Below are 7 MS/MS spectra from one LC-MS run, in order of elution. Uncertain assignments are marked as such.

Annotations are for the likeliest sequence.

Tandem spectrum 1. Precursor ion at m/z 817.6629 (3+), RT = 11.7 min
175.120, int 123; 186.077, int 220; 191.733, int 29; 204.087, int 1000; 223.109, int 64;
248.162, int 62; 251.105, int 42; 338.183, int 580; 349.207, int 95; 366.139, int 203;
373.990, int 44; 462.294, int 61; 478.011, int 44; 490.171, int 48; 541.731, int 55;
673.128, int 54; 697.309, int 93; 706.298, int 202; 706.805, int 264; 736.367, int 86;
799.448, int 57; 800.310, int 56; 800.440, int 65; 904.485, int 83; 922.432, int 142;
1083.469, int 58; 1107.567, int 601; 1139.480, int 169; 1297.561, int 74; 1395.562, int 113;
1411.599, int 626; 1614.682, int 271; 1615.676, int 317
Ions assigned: y2 +TK at 248.162 | y3 +T at 349.207 | y4 +L at 462.294 | y6 +NC[Carbamidomethyl] at 736.367 | y8 +GE at 922.432 | y9^2 +C[Carbamidomethyl] at 541.731 | y10 +G at 1139.480 | y12 +GT at 1297.561 | b5 at 490.171 | ox HexNAc-H2O at 186.077 | ox HexNAc at 204.087 | ox HexHexNAc at 366.139 | Y0^2 at 706.298 | Y0 at 1411.599 | Y1 at 1614.682 | Y0^2 isotope at 706.805 | Y1 isotope at 1615.676
Assignment: NGTGC[Carbamidomethyl]GENC[Carbamidomethyl]LTTK plus an N-glycan near 1038 Da; its composition is open, taking the precursor as the M+1 isotope peak
Probability: 90%

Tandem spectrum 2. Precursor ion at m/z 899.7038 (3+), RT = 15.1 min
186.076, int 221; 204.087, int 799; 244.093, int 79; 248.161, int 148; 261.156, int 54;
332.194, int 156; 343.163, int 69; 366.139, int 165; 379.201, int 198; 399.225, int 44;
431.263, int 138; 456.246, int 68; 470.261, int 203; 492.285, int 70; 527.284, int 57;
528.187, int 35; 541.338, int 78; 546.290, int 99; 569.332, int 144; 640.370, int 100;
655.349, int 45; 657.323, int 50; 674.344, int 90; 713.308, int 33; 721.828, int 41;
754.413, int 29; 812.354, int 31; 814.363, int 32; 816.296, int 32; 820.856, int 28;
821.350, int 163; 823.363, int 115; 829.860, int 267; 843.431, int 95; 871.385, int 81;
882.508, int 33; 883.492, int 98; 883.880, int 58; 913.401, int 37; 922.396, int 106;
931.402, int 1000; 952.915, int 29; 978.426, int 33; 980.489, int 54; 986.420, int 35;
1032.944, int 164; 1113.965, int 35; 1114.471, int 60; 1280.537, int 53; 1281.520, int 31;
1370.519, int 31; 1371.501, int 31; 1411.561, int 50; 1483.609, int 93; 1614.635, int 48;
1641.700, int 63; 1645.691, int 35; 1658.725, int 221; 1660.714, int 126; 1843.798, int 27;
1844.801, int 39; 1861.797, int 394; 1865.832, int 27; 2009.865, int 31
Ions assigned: y2 +TK at 248.161 | y3 +M at 379.201 | y4 +I at 492.285 | y5 +Y at 655.349 | y7 +ST at 843.431 | y8 +H at 980.489 | y12^2 at 721.828 | b7 at 816.296 | b12 at 1411.561 | y12-17^2 at 713.308 | ox HexNAc-H2O at 186.076 | ox HexNAc at 204.087 | ox HexHexNAc at 366.139 | Y0^2 at 829.860 | Y1^2 at 931.402 | Y2^2 at 1032.944 | Y3^2 at 1113.965 | Y0 at 1658.725 | Y1 at 1861.797 | Y3^2 isotope at 1114.471
Assignment: TDSTC[Carbamidomethyl]NHSTYIMTK plus an N-glycan near 1038 Da; its composition is open
Probability: 90%

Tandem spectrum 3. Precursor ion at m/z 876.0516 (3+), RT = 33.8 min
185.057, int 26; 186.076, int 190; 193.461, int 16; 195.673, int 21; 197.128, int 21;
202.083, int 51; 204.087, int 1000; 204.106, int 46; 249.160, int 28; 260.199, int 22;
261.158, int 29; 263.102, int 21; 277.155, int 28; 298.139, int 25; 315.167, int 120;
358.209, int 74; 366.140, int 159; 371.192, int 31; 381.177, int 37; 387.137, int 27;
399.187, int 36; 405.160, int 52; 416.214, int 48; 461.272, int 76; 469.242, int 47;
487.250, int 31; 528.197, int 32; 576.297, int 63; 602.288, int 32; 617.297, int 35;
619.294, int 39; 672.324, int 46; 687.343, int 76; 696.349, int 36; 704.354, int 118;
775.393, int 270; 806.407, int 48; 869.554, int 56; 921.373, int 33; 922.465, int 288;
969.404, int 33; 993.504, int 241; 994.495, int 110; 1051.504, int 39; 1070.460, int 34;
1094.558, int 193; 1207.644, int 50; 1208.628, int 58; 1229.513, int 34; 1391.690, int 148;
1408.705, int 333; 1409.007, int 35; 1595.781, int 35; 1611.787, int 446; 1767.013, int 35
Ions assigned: y2 +IK at 260.199 | y4 +SN at 461.272 | y5 +D at 576.297 | y6 +Q at 704.354 | y7 +A at 775.393 | y8 +F at 922.465 | y9 +A at 993.504 | y10 +T at 1094.558 | y11 +L at 1207.644 | b2 +SN at 202.083 | b3 +L at 315.167 | b4 +T at 416.214 | b5 +A at 487.250 | b2-17 at 185.057 | b3-17 at 298.139 | b4-17 at 399.187 | b5-18 at 469.242 | b6-17 at 617.297 | b7-18 at 687.343 | ox HexNAc-H2O at 186.076 | ox HexNAc at 204.087 | ox HexHexNAc at 366.140 | ox Hex2HexNAc at 528.197 | Y1^2 at 806.407 | Y0 at 1408.705 | Y1 at 1611.787
Assignment: SN[Glycan:HexNAc2Hex5]LTAFAQDSNIK picked at isotope +1
Probability: 90%

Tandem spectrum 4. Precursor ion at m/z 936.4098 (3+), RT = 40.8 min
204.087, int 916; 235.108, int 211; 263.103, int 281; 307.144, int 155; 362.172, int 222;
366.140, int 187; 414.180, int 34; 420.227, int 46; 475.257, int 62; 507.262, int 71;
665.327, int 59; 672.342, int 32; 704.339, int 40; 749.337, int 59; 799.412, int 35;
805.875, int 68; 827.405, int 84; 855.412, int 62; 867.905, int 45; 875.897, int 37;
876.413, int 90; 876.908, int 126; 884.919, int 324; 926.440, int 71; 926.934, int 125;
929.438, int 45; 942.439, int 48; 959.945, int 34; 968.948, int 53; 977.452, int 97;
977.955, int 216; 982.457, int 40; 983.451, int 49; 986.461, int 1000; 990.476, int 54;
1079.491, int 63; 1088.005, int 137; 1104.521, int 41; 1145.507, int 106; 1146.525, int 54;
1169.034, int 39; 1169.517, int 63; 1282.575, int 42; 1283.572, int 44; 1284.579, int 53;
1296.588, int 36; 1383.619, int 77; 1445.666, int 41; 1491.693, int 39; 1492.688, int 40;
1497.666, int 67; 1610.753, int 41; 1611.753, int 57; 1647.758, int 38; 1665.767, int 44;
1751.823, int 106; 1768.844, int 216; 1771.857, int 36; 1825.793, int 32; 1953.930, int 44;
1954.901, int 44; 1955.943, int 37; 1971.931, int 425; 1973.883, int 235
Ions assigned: y2 +C[Carbamidomethyl]K at 307.144 | y3 +L at 420.227 | y4 +S at 507.262 | y6 +GT at 665.327 | y8 +YN at 942.439 | y9 +H at 1079.491 | y12^2 +LNT at 704.339 | b2 +DF at 263.103 | b3 +V at 362.172 | b4 +L at 475.257 | b7 +NTH at 827.405 | b8 +Y at 990.476 | b9 +N at 1104.521 | b6-18 at 672.342 | b13-17 at 1445.666 | a2 at 235.108 | a7 at 799.412 | ox HexNAc at 204.087 | ox HexHexNAc at 366.140 | Y0^2 at 884.919 | Y1^2 at 986.461 | Y2^2 at 1088.005 | Y3^2 at 1169.034 | Y0 at 1768.844 | Y1 at 1971.931
Assignment: DFVLNTHYNGTSLC[Carbamidomethyl]K with an N-glycan of about 1038 Da, composition not settled
Probability: 90%

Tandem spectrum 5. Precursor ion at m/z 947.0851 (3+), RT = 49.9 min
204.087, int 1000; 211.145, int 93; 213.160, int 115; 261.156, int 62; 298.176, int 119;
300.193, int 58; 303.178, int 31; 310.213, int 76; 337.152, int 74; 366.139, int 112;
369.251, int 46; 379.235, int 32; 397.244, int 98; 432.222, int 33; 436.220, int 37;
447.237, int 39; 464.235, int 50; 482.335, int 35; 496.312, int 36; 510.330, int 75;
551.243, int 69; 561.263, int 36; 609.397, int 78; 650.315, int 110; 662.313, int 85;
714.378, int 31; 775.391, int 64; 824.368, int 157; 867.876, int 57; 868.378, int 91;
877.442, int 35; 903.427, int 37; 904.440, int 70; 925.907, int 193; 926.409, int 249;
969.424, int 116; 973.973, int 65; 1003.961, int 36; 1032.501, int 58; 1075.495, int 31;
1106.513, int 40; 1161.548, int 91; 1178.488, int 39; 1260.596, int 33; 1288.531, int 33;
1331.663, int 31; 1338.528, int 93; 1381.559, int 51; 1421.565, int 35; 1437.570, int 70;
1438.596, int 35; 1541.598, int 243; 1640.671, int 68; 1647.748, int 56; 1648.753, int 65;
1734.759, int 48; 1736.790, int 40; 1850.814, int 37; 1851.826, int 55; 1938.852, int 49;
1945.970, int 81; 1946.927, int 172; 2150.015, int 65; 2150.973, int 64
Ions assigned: y2 +NK at 261.156 | y3 +W at 447.237 | y7 at 903.427 | y9 +C[Carbamidomethyl]D at 1178.488 | y10 +C[Carbamidomethyl] at 1338.528 | y13 +PLV at 1647.748 | y13^2 at 824.368 | y14 +S at 1734.759 | y14^2 at 867.876 | b2 +IV at 213.160 | b3 +S at 300.193 | b4 +P at 397.244 | b5 +L at 510.330 | b6 +V at 609.397 | b4-18 at 379.235 | a4 at 369.251 | a5 at 482.335 | ox HexNAc at 204.087 | ox HexHexNAc at 366.139 | Y0^2 at 973.973 | Y1^2 at 1075.495 | Y0 at 1946.927 | Y1 at 2150.015 | internal-PL at 211.145 | internal-SPL at 298.176 | internal-PLV at 310.213 | y14^2 isotope at 868.378 | y13 isotope at 1648.753
Assignment: IVSPLVC[Carbamidomethyl]C[Carbamidomethyl]DNDNLWN[Glycan:HexNAc2Hex3]K
Probability: 90%

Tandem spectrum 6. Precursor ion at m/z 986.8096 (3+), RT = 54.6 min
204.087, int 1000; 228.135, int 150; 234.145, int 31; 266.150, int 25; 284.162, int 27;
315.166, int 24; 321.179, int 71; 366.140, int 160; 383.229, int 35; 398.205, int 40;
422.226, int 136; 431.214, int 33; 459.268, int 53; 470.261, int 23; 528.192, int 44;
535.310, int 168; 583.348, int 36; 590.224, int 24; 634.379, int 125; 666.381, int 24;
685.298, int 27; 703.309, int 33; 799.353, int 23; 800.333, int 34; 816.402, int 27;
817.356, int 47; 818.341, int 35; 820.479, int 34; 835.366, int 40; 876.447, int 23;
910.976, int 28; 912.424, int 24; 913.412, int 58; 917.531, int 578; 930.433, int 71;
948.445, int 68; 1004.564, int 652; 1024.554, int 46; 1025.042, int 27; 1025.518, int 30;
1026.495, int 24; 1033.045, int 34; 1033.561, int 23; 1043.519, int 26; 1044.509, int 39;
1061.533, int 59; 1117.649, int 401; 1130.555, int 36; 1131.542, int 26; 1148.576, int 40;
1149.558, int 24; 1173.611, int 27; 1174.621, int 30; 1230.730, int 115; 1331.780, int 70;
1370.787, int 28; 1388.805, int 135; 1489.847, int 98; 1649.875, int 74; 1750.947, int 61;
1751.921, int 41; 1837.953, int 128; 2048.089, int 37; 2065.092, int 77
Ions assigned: none made
Assignment: none found

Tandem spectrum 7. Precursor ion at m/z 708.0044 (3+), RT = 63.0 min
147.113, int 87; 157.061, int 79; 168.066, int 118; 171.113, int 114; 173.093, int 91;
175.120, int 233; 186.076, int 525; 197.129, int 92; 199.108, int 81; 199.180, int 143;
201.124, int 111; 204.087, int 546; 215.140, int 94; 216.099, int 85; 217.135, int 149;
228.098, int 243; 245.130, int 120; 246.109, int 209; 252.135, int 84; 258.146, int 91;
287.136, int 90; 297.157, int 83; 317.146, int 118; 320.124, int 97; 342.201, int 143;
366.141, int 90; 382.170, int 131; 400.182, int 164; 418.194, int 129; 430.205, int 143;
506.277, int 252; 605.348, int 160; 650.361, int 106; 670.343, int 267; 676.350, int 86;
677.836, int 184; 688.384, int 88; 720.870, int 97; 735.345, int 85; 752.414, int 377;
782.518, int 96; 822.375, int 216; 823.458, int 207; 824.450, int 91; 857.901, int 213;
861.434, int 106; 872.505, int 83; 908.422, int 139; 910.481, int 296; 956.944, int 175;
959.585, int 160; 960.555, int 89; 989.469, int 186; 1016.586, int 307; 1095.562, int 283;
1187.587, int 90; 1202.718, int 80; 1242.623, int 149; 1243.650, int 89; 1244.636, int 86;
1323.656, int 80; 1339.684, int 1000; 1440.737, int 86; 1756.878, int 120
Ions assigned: y1 +R at 175.120 | y4 +SML at 506.277 | y5 +V at 605.348 | y6 +F at 752.414 | y7 +A at 823.458 | y8 +S at 910.481 | y10 +GQ at 1095.562 | y11 +F at 1242.623 | y12 +P at 1339.684 | y12^2 at 670.343 | y13 +T at 1440.737 | y13^2 at 720.870 | b3 +SSA at 246.109 | b4 +A at 317.146 | b5 +T at 418.194 | y4-17^2 at 245.130 | b2-18 at 157.061 | b3-18 at 228.098 | b5-18 at 400.182 | ox HexNAc-2H2O at 168.066 | ox HexNAc-H2O at 186.076 | ox HexNAc at 204.087 | ox HexHexNAc at 366.141 | Y0 at 1756.878 | internal-TP-28 at 171.113 | internal-AT at 173.093 | internal-TP at 199.108 | internal-QS at 216.099 | internal-QSA at 287.136
Assignment: SSAATPFGQSAFVSMLR and O-linked sugar of composition HexNAc1Hex1 (+365.132 Da), position not fixed by the fragments
Probability: 90%

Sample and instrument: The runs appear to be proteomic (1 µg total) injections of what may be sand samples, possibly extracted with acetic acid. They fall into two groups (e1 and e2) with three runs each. The digesting enzyme was trypsin. Precursors were fragmented using HCD.